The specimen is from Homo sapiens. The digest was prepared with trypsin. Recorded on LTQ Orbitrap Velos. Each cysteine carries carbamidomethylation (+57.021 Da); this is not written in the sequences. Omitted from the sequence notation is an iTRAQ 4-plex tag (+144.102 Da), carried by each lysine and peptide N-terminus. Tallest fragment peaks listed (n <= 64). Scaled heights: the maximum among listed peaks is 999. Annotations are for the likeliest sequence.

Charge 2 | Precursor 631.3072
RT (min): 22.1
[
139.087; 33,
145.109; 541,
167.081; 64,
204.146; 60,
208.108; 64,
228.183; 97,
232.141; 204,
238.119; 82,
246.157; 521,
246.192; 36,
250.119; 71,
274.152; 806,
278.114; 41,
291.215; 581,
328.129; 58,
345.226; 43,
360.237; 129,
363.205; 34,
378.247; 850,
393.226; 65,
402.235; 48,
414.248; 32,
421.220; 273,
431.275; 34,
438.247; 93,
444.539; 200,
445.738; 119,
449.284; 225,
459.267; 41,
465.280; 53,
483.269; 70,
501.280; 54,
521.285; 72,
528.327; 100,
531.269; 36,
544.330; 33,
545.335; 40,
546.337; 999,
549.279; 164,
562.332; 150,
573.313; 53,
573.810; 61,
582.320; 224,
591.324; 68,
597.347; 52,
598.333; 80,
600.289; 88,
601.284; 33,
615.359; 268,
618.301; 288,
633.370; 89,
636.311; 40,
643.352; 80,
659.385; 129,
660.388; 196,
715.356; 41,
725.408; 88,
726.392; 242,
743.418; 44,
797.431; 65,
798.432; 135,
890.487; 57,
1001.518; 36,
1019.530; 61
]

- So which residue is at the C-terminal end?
  K, lysine.

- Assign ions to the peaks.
  y1 (291.215), y2 (378.247), y3 (449.284), y4 (546.337), b1 (274.152), b2 (421.220), b3 (549.279), y2-H2O (360.237), y3-H2O (431.275), y4-H2O (528.327), y5-H3PO4 (615.359), y6-H3PO4 (743.418), y7-H3PO4 (890.487), b3-H2O (531.269), b4-H3PO4 (618.301), b5-H3PO4 (715.356), a1 (246.157), a2 (393.226), a3 (521.285), precursor-H3PO4++ (582.320), tag ion (145.109)

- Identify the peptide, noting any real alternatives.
  EFQS(ph)PASK, confident